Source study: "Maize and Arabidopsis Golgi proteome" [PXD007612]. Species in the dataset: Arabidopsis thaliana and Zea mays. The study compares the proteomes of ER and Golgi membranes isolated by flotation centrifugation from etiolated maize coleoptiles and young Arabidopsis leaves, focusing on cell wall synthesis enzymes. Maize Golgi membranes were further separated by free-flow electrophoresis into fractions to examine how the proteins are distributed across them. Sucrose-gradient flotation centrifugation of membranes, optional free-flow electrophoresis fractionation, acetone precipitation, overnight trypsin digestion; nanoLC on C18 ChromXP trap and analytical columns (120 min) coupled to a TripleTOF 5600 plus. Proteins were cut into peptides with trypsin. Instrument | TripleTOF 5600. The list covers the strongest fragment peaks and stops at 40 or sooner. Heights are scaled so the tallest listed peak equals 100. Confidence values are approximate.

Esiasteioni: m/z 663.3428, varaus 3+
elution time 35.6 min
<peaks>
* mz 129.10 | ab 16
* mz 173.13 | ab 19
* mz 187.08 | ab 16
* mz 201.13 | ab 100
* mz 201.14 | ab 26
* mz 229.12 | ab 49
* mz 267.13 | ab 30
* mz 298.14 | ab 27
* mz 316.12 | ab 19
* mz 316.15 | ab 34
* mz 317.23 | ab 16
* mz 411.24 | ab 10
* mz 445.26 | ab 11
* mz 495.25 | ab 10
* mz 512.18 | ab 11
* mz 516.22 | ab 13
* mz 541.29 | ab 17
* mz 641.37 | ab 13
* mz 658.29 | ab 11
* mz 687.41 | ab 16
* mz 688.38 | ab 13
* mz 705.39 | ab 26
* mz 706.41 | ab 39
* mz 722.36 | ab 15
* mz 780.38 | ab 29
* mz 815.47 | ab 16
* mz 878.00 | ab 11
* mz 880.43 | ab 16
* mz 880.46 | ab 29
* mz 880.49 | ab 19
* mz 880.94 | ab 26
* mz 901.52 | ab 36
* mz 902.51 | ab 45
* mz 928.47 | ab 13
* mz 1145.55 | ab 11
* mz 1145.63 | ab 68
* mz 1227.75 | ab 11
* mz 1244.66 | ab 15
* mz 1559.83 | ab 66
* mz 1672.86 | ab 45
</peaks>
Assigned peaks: a2 (201.13), y10 (1145.63), y14 (1559.83), b2 (229.12), y8 (902.51), y15 (1672.86), b3 (316.15), y14^2 (780.38), y16^2 (880.46), b3-18 (298.14), int(GEE) (316.12), y7 (815.47), y1-18 (129.10), int(GE) (187.08), y3 (317.23), y11 (1244.66), y17-17^2 (928.47), y4 (445.26), b4-18 (411.24)
Likeliest peptide: DLSIGEEVGWSKNQQVAK, near certain, 99%
Elemental formula: C86H138N24O30
Matched intensity: 62%
Bond coverage: 9 of 17
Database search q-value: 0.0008
Order not shown by the fragments: D1-L2, G5-E7, G9-W10, K12-Q14, V16-K18